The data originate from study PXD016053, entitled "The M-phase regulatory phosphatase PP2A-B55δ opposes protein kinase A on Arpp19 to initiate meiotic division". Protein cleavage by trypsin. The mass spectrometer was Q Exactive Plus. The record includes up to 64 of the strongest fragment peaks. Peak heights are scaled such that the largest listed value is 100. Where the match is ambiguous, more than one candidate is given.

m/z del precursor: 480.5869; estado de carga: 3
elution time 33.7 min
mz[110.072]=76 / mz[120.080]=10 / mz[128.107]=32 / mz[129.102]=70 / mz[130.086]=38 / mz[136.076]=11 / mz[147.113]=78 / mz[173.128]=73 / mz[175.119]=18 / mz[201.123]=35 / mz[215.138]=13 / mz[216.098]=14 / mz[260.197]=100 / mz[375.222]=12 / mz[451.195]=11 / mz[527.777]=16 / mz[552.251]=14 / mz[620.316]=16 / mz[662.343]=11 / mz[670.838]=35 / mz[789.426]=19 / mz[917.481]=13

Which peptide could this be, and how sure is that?
VTNAHQSDVLDLK, 99%

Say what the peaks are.
* 147.113 = y1+ +K
* 260.197 = y2+ +L
* 375.222 = y3+ +D
* 789.426 = y7+
* 917.481 = y8+ +Q
* 527.777 = y9++ +H
* 620.316 = y11++ +NA
* 670.838 = y12++ +T
* 201.123 = b2+ +VT
* 129.102 = y1-H2O+
* 130.086 = y1-NH3+
* 662.343 = y12-NH3++
* 173.128 = a2+
* 216.098 = internal TN
* 110.072 = Imm-H

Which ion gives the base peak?
m/z: 260.197 | Ion: y2+ | Description: the last 2 residues (LK), charge 1+

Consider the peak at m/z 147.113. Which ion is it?
mz=147.113; ion=y1+; description=the last residue (K), charge 1+

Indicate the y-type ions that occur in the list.
y1, y2, y3, y7, y8, y9, y11 and y12.